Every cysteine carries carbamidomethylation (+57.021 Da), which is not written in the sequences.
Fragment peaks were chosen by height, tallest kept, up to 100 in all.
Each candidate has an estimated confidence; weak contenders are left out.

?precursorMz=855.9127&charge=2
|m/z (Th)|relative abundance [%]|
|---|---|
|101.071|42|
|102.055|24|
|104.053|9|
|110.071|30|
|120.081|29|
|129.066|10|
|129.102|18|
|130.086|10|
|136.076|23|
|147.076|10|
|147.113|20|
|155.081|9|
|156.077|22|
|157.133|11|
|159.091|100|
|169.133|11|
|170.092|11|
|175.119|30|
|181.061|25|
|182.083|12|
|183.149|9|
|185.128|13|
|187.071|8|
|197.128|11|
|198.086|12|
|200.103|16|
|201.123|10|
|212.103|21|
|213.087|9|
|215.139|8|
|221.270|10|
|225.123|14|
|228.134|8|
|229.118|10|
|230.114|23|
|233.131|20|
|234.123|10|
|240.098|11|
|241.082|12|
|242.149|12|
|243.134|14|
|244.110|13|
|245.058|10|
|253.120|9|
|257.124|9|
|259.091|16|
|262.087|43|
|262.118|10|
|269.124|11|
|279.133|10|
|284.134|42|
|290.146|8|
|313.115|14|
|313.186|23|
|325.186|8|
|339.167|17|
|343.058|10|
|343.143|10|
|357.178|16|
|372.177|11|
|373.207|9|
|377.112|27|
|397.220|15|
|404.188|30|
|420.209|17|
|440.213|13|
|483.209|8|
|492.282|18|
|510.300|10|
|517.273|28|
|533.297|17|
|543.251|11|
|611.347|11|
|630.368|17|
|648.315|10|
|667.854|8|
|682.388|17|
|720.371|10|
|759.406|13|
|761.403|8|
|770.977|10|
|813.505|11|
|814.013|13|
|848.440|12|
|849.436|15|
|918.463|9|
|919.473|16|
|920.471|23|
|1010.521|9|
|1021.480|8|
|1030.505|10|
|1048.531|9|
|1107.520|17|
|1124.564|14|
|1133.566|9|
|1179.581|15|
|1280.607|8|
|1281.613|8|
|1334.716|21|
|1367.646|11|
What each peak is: 147.076 -> y1; 284.134 -> y2; 397.220 -> y3; 510.300 -> y4; 611.347 -> y5; 682.388 -> y6; 1010.521 -> y9; 1124.564 -> y10; 1334.716 -> y12; 667.854 -> y12++; 262.087 -> b2; 377.112 -> b3; 129.066 -> y1-H2O; 198.086 -> b2-CH4SO; 245.058 -> b2-NH3; 313.115 -> b3-CH4SO; 101.071 -> imm(Q); 104.053 -> imm(M); 110.071 -> imm(H)
Peptide candidates:
* NM[+15.9949]DPLNDNVATLLHQ (very high, 99%)
Mods: oxidation on M2; Calculated monoisotopic mass: 1709.8043 Da; Error: +3.8 ppm; Bonds covered: 10 of 14; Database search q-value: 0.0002; Protein: Myosin-10 (MYH10, P35580); Location: 595-609; Taxon: Homo sapiens; Precursor neutral mass: 1709.811 Da; Order taken from the database: N1-M2, P4-L5, D7-V9

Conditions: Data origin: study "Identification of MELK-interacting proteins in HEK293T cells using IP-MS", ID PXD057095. This one is from Homo sapiens. Experimental condition: strain: HEK293T; material: cell lysate; extract: anti-FLAG immunoprecipitate, 3×FLAG peptide eluate; time: 48 h after transfection. The enzyme used for digestion was trypsin. MS/MS on Q Exactive HF, fragmentation by HCD.